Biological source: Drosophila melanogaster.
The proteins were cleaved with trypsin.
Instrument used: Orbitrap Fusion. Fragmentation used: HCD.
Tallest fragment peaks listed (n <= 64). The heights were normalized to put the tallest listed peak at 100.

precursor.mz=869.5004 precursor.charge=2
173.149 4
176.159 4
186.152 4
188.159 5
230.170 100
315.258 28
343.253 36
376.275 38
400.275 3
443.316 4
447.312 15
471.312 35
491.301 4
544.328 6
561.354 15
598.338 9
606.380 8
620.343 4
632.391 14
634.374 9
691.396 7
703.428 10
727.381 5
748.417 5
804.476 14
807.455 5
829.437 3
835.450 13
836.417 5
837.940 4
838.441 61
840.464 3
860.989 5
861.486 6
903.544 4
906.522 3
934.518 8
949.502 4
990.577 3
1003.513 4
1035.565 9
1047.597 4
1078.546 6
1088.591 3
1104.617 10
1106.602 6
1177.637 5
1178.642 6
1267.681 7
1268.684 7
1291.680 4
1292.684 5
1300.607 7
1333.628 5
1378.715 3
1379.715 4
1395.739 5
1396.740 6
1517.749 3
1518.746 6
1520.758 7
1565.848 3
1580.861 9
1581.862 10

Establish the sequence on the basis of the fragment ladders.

The neutral mass is 1736.986 Da for the 2+ precursor at m/z 869.5004.

y series read C-terminus first; origin at water plus a proton (19.018):
y1 376.275: +357.257 = K(+229.16)
y2 447.312: +71.037 = A
y3 561.354: +114.042 = N
y4 632.391: +71.037 = A
y5 703.428: +71.037 = A
y6 804.476: +101.048 = T
y7 903.544: +99.068 = V
y8 990.577: +87.033 = S
y9 1047.597: +57.020 = G
y10 1104.617: +57.020 = G
y11 1267.681: +163.064 = Y
y12 1395.739: +128.058 = Q
Subtracting the last y ion from MH+: 342.25 = L/I with the terminal +229.16

b series, read from the N-terminus, starting from a proton (1.007):
b1 343.253: +342.246 = L/I with the terminal +229.16
b2 471.312: +128.059 = Q
b3 634.374: +163.062 = Y
b4 691.396: +57.022 = G
b5 748.417: +57.021 = G
b6 835.450: +87.033 = S
b7 934.518: +99.068 = V
b8 1035.565: +101.047 = T
b9 1106.602: +71.037 = A
b10 1177.637: +71.035 = A
b11 1291.680: +114.043 = N
End of the b ladder to MH+ - H2O: 428.30 = a gap, perhaps A + K(+229.16)

matched_peptide = (+229.16)-IQYGGSVTAANAK(+229.16); calculated_mass = 1736.983 Da. Note that the steps do not separate L from I.

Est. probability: 99%
Fragment annotation: {"230.17": "intact tag", "315.26": "a_1+", "343.25": "b_1+", "376.28": "y_1+", "443.32": "a_2+", "447.31": "y_2+", "471.31": "b_2+", "544.33": "y_3-NH3+", "561.35": "y_3+", "606.38": "a_3+", "632.39": "y_4+", "634.37": "b_3+", "691.40": "b_4+", "703.43": "y_5+", "748.42": "b_5+", "804.48": "y_6+", "807.46": "a_6+", "835.45": "b_6+", "860.99": "precursor-NH3++", "861.49": "precursor-NH3++ isotope", "903.54": "y_7+", "906.52": "a_7+", "934.52": "b_7+", "990.58": "y_8+", "1035.57": "b_8+", "1047.60": "y_9+", "1088.59": "b_9-H2O+", "1104.62": "y_10+", "1106.60": "b_9+", "1177.64": "b_10+", "1178.64": "b_10+ isotope", "1267.68": "y_11+", "1268.68": "y_11+ isotope", "1291.68": "b_11+", "1292.68": "b_11+ isotope", "1378.72": "y_12-NH3+", "1379.72": "y_12-NH3+ isotope", "1395.74": "y_12+", "1396.74": "y_12+ isotope"}